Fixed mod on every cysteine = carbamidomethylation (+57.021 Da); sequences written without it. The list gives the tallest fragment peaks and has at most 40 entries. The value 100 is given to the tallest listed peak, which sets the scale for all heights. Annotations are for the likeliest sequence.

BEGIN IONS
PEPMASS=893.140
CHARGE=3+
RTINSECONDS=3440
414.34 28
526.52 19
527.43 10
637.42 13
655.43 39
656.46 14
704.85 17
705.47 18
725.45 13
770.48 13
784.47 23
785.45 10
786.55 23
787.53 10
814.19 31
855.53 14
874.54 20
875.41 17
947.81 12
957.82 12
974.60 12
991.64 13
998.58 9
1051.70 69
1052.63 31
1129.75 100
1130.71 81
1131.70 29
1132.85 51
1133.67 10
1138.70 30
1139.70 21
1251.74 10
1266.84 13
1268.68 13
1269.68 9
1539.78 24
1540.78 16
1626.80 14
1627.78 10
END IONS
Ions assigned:
ion	m/z
y4	414.34
y5	527.43
y6	655.43
y7	784.47
y8	855.53
y10	1051.70
y10++	526.52
y11	1138.70
y12	1251.74
y14++	705.47
b13	1268.68
b16	1539.78
b16++	770.48
b17	1626.80
b17++	814.19
b23++	1132.85
y6-H2O	637.42
y17-H2O++	874.54
b15-H2O++	704.85
y18++ or b20++	947.81
y6 iso1	656.46
y7 iso1	785.45
y10 iso1	1052.63
b13 iso1	1269.68
b16 iso1	1540.78
b17 iso1	1627.78
Rank 1: ADAAAAEALQEQVSALSPVAEQLPGLK (very likely, 90%)
Matched intensity: 61%
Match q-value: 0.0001
Species: Chlamydomonas reinhardtii
Stretches of unproven order: A1-V13, S14-A15, P18-V19, P24-K27

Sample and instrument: The sample analysed here came from Chlamydomonas reinhardtii. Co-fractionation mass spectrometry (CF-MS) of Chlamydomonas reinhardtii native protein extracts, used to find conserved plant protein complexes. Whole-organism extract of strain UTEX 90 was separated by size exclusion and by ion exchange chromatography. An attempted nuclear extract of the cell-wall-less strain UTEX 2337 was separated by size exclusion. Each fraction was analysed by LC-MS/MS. Digestion was done with trypsin. The method of fragmentation was CID. Fragments were measured at unit resolution, so match them within 0.5 m/z.